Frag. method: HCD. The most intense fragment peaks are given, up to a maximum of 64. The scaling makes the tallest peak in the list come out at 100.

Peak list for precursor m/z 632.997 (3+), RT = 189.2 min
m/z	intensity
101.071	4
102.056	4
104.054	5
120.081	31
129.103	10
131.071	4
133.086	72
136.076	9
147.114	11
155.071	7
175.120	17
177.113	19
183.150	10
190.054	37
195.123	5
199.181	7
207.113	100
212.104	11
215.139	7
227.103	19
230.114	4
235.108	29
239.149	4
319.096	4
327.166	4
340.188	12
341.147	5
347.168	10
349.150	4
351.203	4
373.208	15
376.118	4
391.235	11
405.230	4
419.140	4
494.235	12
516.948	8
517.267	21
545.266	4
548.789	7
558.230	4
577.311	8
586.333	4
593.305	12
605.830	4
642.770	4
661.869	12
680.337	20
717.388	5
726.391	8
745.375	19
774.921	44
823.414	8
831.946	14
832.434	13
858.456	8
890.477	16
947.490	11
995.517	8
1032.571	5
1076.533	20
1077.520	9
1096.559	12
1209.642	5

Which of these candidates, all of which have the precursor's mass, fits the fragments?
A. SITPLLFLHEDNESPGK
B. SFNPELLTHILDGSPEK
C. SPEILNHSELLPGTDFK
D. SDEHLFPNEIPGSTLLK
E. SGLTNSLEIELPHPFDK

B: SFNPELLTHILDGSPEK.

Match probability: 0.99
Peaks accounted for: immonium E = 102.06, immonium F = 120.08, y1-H2O = 129.10, y1 = 147.11, a2 = 207.11, int. NP = 212.10, int. LT = 215.14, int. PE = 227.10, b2 = 235.11, int. PEL = 340.19, int. NPE = 341.15, b3 = 349.15, y3 = 373.21, y14^3 = 516.95, y5 = 517.27, y10^2 = 548.79, b5-NH3 = 558.23, y12^2 = 661.87, y13-H2O^2 = 717.39, y13^2 = 726.39, y7 = 745.38, y14^2 = 774.92, y15-NH3^2 = 823.41, y15^2 = 831.95, y8 = 858.46, y9 = 995.52, y10 = 1096.56, y11 = 1209.64